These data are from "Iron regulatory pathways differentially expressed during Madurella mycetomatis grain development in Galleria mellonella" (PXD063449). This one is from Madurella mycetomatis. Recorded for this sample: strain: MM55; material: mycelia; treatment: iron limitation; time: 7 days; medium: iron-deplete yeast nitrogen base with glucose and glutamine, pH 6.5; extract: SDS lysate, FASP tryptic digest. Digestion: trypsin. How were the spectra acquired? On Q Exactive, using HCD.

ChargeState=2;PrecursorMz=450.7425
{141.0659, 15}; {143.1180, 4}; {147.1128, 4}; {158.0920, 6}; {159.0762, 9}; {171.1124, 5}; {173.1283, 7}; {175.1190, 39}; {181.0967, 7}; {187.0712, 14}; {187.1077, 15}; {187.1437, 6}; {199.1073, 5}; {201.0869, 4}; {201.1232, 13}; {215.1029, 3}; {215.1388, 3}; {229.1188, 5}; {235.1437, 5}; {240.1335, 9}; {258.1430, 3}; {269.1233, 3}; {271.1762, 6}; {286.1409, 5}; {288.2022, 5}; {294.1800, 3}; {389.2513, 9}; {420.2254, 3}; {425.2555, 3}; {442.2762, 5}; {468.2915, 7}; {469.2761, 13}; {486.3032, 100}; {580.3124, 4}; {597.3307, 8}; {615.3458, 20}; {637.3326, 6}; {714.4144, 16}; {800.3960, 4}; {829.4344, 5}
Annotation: 175.12 -> y1; 288.20 -> y2; 389.25 -> y3; 486.30 -> y4; 615.35 -> y5; 714.41 -> y6; 829.43 -> y7; 187.07 -> b2; 286.14 -> b3; 158.09 -> y1-NH3; 271.18 -> y2-NH3; 468.29 -> y4-H2O; 469.28 -> y4-NH3; 235.14 -> y4-NH3^2; 597.33 -> y5-H2O; 159.08 -> a2; 258.14 -> a3; 171.11 -> int. PT-CO; 181.10 -> int. PT-H2O; 187.11 -> int. DV-CO; 187.14 -> int. TL-CO; 199.11 -> int. PT; 201.12 -> int. VE-CO; 215.10 -> int. DV; 215.14 -> int. TL; 229.12 -> int. VE
First choice: ADVEPTLR (almost certain, 99%)
Monoisotopic mass: 899.4712 Da; Precursor error: -0.9 ppm; Intensity explained: 82%; Protein: Prefoldin subunit 3 (MMYC01_206052, A0A175VZ54); Location: 38-45